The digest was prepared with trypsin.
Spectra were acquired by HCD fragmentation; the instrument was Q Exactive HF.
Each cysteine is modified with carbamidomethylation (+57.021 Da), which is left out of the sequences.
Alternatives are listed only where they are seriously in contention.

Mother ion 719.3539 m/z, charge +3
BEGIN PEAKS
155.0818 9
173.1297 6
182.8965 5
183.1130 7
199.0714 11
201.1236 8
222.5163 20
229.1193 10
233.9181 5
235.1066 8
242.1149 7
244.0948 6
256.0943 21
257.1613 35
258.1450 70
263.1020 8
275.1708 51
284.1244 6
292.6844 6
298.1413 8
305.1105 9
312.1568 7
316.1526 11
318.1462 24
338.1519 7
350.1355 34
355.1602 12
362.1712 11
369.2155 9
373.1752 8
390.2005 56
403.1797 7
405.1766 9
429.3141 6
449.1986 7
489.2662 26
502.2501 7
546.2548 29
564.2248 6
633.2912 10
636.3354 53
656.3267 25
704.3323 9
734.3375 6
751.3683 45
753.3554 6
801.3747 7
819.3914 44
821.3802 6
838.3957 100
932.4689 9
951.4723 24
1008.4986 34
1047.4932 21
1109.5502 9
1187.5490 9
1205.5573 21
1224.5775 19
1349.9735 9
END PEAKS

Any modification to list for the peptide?
Yes, the peptide carries deamidation on N2.

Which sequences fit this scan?
* VN(deam)SISPGYIDTGLSDFVDQK, 95%

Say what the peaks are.
- y2, 275.17
- y3, 390.20
- y4, 489.27
- y5, 636.34
- y6, 751.37
- y7, 838.40
- y8, 951.47
- y9, 1008.50
- y10, 1109.55
- y11, 1224.58
- b5, 502.25
- b7, 656.33
- b8, 819.39
- b9, 932.47
- b10, 1047.49
- b12, 1205.56
- y2-H2O, 257.16
- y2-NH3, 258.15
- y3-NH3, 373.18
- y6-NH3, 734.34
- y7-NH3, 821.38
- b3-H2O, 284.12
- b8-H2O, 801.37
- b12-H2O, 1187.55
- int(PG), 155.08
- int(SI-CO), 173.13
- int(SI-H2O), 183.11
- int(SI), 201.12
- int(ID), 229.12
- int(DF-CO), 235.11
- int(SPG), 242.11
- int(DQ), 244.09
- int(DF), 263.10
- int(N(deam)SI-H2O), 298.14
- int(N(deam)SI), 316.15
- int(PGY), 318.15
- int(SDF), 350.14
- int(DFV), 362.17
- int(N(deam)SIS), 403.18
- int(SPGY), 405.18
- int(PGYID), 546.25

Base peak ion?
At m/z 838.3957 the ion is y7, which denotes the last 7 residues (SDFVDQK), charge 1+.

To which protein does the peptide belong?
L-xylulose reductase (SMACR_05842, A0A8S8ZL83), residues 202 to 221.

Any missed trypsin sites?
The peptide contains none.

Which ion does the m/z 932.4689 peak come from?
m/z 932.4689 is identified as b9, representing the first 9 residues (VNSISPGYI), charge 1+.